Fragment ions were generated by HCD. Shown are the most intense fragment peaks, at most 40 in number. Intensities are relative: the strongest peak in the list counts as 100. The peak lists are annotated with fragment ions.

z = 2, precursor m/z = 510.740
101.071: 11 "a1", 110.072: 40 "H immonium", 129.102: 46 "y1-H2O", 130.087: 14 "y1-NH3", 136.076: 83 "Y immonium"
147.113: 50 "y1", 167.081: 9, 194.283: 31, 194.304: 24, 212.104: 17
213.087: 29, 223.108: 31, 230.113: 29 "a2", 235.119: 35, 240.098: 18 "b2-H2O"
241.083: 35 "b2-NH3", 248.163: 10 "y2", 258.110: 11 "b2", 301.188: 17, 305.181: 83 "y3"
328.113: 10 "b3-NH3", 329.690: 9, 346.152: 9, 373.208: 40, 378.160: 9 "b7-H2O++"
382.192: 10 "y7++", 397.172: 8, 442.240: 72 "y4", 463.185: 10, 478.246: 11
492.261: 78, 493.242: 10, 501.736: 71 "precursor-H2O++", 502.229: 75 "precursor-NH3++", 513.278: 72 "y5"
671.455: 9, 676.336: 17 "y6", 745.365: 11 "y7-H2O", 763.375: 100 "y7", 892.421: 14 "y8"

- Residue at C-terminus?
  Lysine, written K.

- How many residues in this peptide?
  Residues: 9.

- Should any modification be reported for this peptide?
  No.

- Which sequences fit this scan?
  QESYAHGTK, probability 99%

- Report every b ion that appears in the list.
  b2.

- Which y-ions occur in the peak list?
  y1, y2, y3, y4, y5, y6, y7 and y8.

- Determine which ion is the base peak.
  m/z 763.375 represents y7, namely the last 7 residues (SYAHGTK), charge 1+.